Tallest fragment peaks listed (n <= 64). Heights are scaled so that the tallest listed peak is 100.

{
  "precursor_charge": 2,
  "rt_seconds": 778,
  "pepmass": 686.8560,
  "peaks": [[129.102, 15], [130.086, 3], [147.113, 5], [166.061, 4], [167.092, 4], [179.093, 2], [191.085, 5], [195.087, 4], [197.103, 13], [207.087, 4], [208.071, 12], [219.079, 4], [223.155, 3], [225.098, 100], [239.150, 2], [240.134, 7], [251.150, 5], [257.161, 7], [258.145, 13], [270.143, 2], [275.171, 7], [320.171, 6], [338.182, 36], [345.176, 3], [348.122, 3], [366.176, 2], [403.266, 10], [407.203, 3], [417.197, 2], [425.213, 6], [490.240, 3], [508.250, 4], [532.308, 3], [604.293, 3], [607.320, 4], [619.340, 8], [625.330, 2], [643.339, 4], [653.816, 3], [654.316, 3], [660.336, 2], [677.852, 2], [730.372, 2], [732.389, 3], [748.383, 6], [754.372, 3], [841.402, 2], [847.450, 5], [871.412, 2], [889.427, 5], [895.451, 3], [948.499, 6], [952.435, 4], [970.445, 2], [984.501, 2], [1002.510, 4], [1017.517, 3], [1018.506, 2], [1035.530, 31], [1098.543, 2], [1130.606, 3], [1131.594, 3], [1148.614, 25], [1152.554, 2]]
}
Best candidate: SHLSTVESEKQK (confidence 99%)
PTMs: none
Share of listed intensity explained: 81%
Cleavages seen: 11 of 11
Source protein: Kinesin light chain 4 (KLC4, Q9NSK0)
Position in protein: 93-104
Organism: Homo sapiens
Precursor neutral mass: 1371.697 Da
Fragment matches:
- 225.098: b2
- 338.182: b3
- 1035.530: y9
- 1148.614: y10
- 129.102: y1-H2O
- 197.103: a2
- 258.145: y2-NH3
- 403.266: y3
- 619.340: y5
- 257.161: y2-H2O
- 275.171: y2
- 748.383: y6
- 948.499: y8
- 320.171: b3-H2O
- 425.213: b4
- 847.450: y7
- 147.113: y1
- 251.150: HL internal
- 643.339: y11^2
- 508.250: b5-H2O
- 207.087: b2-H2O
- 607.320: b6-H2O
- 952.435: b9-H2O
- 754.372: b7
- 1017.517: y9-H2O
- 1130.606: y10-H2O
- 532.308: y4
- 130.086: y1-NH3
- 1131.594: y10-NH3
- 407.203: b4-H2O
- 223.155: HL-CO internal
- 345.176: SEK internal
- 1018.506: y9-NH3
- 625.330: b6
- 970.445: b9
- 730.372: y6-H2O
- 417.197: STVE internal
- 677.852: p-H2O^2
- 841.402: b8
- 1098.543: b10

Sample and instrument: Taxonomy: Homo sapiens. Recorded for this sample: clinical group: histologically normal; time: fetal; material: gut; extract: basic reversed-phase peptide fractionation; method: basic reversed-phase fractionation, LTQ Orbitrap Elite; fraction: 09. Acquired with HCD fragmentation.